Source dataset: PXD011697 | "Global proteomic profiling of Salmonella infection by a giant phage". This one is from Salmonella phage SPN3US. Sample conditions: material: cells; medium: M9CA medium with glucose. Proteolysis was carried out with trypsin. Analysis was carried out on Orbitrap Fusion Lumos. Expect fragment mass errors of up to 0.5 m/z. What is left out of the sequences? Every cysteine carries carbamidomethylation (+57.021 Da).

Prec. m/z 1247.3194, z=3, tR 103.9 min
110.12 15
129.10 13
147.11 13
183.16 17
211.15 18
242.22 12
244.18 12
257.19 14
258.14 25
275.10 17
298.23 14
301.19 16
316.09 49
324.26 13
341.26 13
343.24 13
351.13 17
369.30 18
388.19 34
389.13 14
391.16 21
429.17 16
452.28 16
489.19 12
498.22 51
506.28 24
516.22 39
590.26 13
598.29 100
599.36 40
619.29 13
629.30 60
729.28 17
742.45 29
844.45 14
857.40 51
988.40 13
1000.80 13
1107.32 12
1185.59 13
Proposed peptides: {"EDAIYHSTYTGRPPDEPAVLGVALNEVFVPILQK isolated at M+1": "long shot"}
Neutral mass: 3738.936 Da (M+1 peak)
Interpreted peaks: 110.12 -> Imm-H, 147.11 -> y1+, 257.19 -> y2-H2O+, 258.14 -> y2-NH3+, 275.10 -> y2+, 316.09 -> b3+, 388.19 -> y3+, 429.17 -> b4+, 598.29 -> y5+, 599.36 -> y5+ 13C, 729.28 -> b6+, 844.45 -> y7+, 1000.80 -> b18++, 1107.32 -> b20++